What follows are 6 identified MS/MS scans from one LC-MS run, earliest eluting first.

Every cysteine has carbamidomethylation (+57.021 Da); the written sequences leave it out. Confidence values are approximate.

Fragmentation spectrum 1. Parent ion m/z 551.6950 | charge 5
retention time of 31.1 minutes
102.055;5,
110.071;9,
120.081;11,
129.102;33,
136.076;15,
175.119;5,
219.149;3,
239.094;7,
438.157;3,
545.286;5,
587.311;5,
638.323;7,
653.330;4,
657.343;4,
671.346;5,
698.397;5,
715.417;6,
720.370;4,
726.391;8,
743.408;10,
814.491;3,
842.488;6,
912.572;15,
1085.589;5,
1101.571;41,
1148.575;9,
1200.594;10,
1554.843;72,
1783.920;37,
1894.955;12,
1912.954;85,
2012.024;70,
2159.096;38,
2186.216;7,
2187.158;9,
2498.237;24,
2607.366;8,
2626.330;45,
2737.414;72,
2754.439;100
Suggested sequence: KKTTHFVEGGDAGNREDQINRLIR - 90%
Mods: none | Elemental formula: C116H192N40O38 | Intensity explained: 75% | Order not fixed by the main ion series: G9-D11, A12-D17, Q18-I23
Peak assignments: 102.055 = imm E | 110.071 = imm H | 120.081 = imm F | 129.102 = b2++ | 175.119 = y1+ | 638.323 = y17+++ | 671.346 = y18+++ | 720.370 = y19+++ | 726.391 = b6-NH3+ | 814.491 = a7+ | 842.488 = b7+ | 912.572 = y7+ | 1148.575 = y20++ | 1200.594 = b11+ | 1554.843 = y13+ | 1783.920 = y16+ | 1894.955 = y17-H2O+ | 1912.954 = y17+ | 2012.024 = y18+ | 2159.096 = y19+ | 2498.237 = y22+ | 2626.330 = y23+ | 2754.439 = precursor+

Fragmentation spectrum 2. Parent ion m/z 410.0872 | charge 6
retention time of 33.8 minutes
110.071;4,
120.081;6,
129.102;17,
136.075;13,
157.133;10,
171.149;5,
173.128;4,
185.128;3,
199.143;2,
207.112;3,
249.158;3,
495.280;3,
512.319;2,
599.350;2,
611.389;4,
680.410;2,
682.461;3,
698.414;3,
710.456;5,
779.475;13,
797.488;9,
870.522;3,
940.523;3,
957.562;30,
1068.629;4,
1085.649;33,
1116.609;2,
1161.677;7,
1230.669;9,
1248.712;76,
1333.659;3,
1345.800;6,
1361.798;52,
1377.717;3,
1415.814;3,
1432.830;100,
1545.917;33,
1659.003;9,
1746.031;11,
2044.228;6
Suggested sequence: VVKVANVSLLALYKGKKERPRS - 90%
Mods: none | Elemental formula: C111H195N33O29 | Intensity explained: 83% | Order not fixed by the main ion series: K3-N6, G15-S22
Peak assignments: 136.075 = imm Y | 157.133 = LA-CO internal | 171.149 = a2+ | 185.128 = LA internal | 199.143 = b2+ | 611.389 = b6+ | 682.461 = a7+ | 710.456 = b7+ | 779.475 = b8-H2O+ | 797.488 = b8+ | 940.523 = y8-NH3+ | 957.562 = y8+ | 1068.629 = y9-NH3+ | 1085.649 = y9+ | 1248.712 = y10+ | 1361.798 = y11+ | 1415.814 = y12-NH3+ | 1432.830 = y12+ | 1545.917 = y13+ | 1659.003 = y14+ | 1746.031 = y15+

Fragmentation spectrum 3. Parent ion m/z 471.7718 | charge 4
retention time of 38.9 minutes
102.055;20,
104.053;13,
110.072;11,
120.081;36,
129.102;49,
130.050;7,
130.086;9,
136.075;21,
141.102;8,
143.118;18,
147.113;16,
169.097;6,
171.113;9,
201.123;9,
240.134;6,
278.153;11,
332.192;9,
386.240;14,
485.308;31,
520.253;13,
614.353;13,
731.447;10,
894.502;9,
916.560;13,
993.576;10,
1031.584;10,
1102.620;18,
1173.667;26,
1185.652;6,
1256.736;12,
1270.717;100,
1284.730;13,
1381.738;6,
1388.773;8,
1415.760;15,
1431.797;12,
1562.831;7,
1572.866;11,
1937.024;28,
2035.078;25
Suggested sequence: KTVGVEPAADGKGVVVVMK - 99%
Mods: none | Elemental formula: C83H146N22O25S | Intensity explained: 58% | Order not fixed by the main ion series: K1-G4, G11-K12, G13-V17
Peak assignments: 102.055 = imm E | 104.053 = imm M | 129.102 = y1-H2O+ | 130.086 = y1-NH3+ | 141.102 = PA-CO internal | 147.113 = y1+ | 169.097 = PA internal | 201.123 = TV internal | 240.134 = PAA internal | 278.153 = y2+ | 386.240 = b4+ | 485.308 = b5+ | 614.353 = b6+ | 731.447 = y7+ | 916.560 = y9+ | 1031.584 = y10+ | 1102.620 = y11+ | 1173.667 = y12+ | 1270.717 = y13+ | 1381.738 = y14-H2O+

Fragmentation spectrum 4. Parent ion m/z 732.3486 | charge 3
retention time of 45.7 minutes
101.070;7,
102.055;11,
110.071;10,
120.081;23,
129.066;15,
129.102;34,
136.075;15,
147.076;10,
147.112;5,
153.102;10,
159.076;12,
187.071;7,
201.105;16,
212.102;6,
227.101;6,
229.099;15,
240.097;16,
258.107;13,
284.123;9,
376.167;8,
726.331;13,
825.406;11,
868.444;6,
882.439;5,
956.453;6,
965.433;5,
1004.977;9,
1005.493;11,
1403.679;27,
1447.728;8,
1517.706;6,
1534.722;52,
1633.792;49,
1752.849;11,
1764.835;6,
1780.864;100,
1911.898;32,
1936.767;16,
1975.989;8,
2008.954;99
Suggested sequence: DAPMFVMGVNHEKYDNSLK - 90%
Mods: none | Elemental formula: C96H147N25O30S2 | Intensity explained: 75% | Order not fixed by the main ion series: D1-A2, G8-L18
Peak assignments: 102.055 = imm E | 110.071 = imm H | 120.081 = imm F | 129.102 = y1-H2O+ | 136.075 = imm Y | 147.112 = y1+ | 159.076 = a2+ | 187.071 = b2+ | 201.105 = PM-CO internal | 229.099 = PM internal | 284.123 = b3+ | 376.167 = PMF internal | 956.453 = y16++ | 1004.977 = y17++ | 1403.679 = y12+ | 1517.706 = y13-NH3+ | 1534.722 = y13+ | 1633.792 = y14+ | 1780.864 = y15+ | 1911.898 = y16+ | 2008.954 = y17+

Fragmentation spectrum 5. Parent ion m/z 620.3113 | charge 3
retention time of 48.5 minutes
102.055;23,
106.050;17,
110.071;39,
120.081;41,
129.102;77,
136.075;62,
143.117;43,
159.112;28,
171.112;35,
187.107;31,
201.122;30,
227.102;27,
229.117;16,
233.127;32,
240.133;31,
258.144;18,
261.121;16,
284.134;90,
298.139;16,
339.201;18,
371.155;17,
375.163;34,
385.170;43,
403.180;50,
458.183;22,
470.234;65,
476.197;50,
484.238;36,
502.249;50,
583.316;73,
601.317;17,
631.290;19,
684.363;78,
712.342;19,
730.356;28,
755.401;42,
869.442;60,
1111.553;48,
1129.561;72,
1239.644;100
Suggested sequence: VSDTVVEPYNATLSVHQ - 99%
Mods: none | Elemental formula: C81H127N21O29 | Intensity explained: 69% | Order not fixed by the main ion series: V1-S2, D3-T4, P8-Y9, S14-V15, H16-Q17
Peak assignments: 102.055 = imm E | 110.071 = imm H | 136.075 = imm Y | 159.112 = a2+ | 187.107 = b2+ | 201.122 = TV internal | 227.102 = EP internal | 229.117 = VE internal | 233.127 = PY-CO internal | 261.121 = PY internal | 284.134 = y2+ | 375.163 = PYN internal | 385.170 = b4-H2O+ | 403.180 = b4+ | 470.234 = y4+ | 484.238 = b5-H2O+ | 502.249 = b5+ | 583.316 = y5+ | 601.317 = b6+ | 684.363 = y6+ | 712.342 = b7-H2O+ | 730.356 = b7+ | 755.401 = y7+ | 869.442 = y8+ | 1111.553 = y10-H2O+ | 1129.561 = y10+

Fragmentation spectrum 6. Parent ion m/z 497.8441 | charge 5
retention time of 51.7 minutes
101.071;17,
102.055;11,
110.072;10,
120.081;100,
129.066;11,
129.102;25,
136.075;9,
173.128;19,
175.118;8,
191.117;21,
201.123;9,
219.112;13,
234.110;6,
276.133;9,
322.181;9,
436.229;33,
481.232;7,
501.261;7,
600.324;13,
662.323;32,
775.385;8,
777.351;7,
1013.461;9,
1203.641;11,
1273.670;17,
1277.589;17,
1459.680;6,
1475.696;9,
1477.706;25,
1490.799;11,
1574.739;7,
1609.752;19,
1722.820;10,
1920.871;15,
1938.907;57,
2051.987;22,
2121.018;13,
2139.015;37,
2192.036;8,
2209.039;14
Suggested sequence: AFASLSELHCDKLHVDPENFR - 90%
Mods: only the fixed ones | Elemental formula: C109H165N31O34S | Intensity explained: 39% | Order not fixed by the main ion series: A1-F2, A3-L13, P17-E18
Peak assignments: 102.055 = imm E | 110.072 = imm H | 120.081 = imm F | 175.118 = y1+ | 191.117 = a2+ | 219.112 = b2+ | 322.181 = y2+ | 436.229 = y3+ | 662.323 = y5+ | 777.351 = y6+ | 1013.461 = y8+ | 1609.752 = b14+

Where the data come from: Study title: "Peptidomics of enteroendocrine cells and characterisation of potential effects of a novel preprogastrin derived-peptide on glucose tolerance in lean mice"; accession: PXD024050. Sample from Mus musculus. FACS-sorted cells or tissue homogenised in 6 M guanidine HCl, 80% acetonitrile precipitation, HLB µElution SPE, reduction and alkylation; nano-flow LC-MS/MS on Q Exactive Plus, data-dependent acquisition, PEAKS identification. The analysis was done without digesting the sample with a protease.